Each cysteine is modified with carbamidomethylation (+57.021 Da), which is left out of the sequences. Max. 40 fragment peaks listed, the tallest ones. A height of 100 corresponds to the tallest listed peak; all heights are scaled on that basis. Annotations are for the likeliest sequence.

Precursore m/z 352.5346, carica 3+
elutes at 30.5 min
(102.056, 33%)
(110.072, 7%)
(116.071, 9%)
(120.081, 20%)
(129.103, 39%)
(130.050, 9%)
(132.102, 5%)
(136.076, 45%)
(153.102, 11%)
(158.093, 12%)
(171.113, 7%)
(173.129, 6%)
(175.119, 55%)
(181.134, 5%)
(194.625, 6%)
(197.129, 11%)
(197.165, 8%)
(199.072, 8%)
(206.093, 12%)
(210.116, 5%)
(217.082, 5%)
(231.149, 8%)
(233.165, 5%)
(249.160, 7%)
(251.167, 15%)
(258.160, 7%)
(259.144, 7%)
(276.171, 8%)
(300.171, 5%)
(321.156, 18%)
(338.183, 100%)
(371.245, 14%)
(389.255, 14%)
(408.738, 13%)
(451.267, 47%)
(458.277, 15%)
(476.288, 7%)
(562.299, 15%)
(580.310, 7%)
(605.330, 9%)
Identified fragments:
| m/z | ion |
|---|---|
| 175.119 | y1 +R |
| 338.183 | y2 +Y |
| 451.267 | y3 +L |
| 580.310 | y4 +E |
| 276.171 | b2 +KF |
| 389.255 | b3 +I |
| 476.288 | b4 +S |
| 605.330 | b5 +E |
| 158.093 | y1-NH3 |
| 321.156 | y2-NH3 |
| 562.299 | y4-H2O |
| 258.160 | b2-H2O |
| 259.144 | b2-NH3 |
| 371.245 | b3-H2O |
| 458.277 | b4-H2O |
| 199.072 | int(SE-H2O) |
| 217.082 | int(SE) |
| 102.056 | immonium E |
| 120.081 | immonium F |
| 136.076 | immonium Y |
Peptide: KFISELYR
How sure: 0.99
PTMs: none
Calculated mass: 1054.5811 Da
Explained intensity: 70%
Bond coverage: 6 of 7
Precursor neutral mass: 1054.582 Da

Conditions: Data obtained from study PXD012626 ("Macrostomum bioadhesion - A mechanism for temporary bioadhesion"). Organism(s): Macrostomum lignano. Sample details: strain: DV1; material: tail tissue; extract: deglycosylated. Protein cleavage by Lys-N. Note that the data were acquired on Q Exactive with HCD fragmentation.